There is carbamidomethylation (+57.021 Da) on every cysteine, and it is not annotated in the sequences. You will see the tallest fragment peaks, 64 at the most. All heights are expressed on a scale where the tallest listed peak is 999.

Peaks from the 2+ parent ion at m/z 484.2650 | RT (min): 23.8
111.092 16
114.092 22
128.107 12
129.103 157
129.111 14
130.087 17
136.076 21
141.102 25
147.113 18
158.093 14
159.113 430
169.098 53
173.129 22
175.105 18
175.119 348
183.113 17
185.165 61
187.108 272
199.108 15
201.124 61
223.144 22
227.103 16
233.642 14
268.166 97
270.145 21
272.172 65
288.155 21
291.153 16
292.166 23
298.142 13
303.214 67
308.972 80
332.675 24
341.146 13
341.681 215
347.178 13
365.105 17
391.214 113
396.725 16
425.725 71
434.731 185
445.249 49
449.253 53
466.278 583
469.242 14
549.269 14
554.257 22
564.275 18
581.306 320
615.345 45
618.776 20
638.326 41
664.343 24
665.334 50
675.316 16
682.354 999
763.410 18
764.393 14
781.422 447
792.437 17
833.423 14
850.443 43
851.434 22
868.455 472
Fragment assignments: 136.076 -> imm Y, 158.093 -> y1-NH3, 159.113 -> a2, 169.098 -> b2-H2O, 173.129 -> internal VT-CO, 175.119 -> y1, 183.113 -> internal VT-H2O, 187.108 -> b2, 201.124 -> internal VT, 268.166 -> b3-H2O, 270.145 -> internal SVT-H2O, 288.155 -> internal SVT, 291.153 -> y4^2, 292.166 -> internal YK, 303.214 -> y2, 332.675 -> y5-H2O^2, 341.681 -> y5^2, 391.214 -> y6^2, 425.725 -> y7-H2O^2, 434.731 -> y7^2, 449.253 -> y3-NH3, 466.278 -> y3, 564.275 -> y4-NH3, 581.306 -> y4, 664.343 -> y5-H2O, 682.354 -> y5, 763.410 -> y6-H2O, 764.393 -> y6-NH3, 781.422 -> y6, 850.443 -> y7-H2O, 851.434 -> y7-NH3, 868.455 -> y7
Best candidate: VSVTDYKR
Certainty: almost certain
Modifications: none | Formula: C42H70N12O14 | Precursor mass error: +2.1 ppm | Explained intensity: 84% | Bonds covered: 7 of 7 | Measured neutral mass: 966.515 Da | Residues whose order the peaks leave open: none

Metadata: Sample origin: Homo sapiens. Peptides were produced with trypsin as the protease. Note that fragmentation was by HCD.